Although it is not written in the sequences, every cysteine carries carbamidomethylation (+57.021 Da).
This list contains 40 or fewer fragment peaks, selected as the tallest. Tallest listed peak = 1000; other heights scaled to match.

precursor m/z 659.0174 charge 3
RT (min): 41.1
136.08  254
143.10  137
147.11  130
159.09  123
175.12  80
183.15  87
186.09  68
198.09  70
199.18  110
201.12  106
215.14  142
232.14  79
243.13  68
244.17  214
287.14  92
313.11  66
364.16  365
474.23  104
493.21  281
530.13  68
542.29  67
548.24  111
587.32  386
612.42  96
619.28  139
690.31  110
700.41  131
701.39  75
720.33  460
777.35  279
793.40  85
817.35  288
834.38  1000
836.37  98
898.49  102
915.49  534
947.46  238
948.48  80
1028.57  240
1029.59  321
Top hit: LPGYGVITNIINGGLECGK - firm, 99%
Calculated monoisotopic mass: 1974.0244 Da
Precursor error: +3.0 ppm
Bonds covered: 9 of 18
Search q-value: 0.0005
Precursor neutral mass: 1974.030 Da
Annotation: Y immonium = 136.08; y_1 = 147.11; a_2 = 183.15; int IT = 215.14; int LE = 243.13; y_3 = 364.16; y_9 2+ = 474.23; y_4 = 493.21; b_6 = 587.32; b_7 = 700.41; y_7 = 720.33; y_8-NH3 = 817.35; y_8 = 834.38; b_9 = 915.49; y_9 = 947.46; b_10 = 1028.57

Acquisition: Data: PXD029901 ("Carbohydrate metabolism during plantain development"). Sample species: Musa AAB Group. The enzyme used for digestion was trypsin. The instrument was Q Exactive.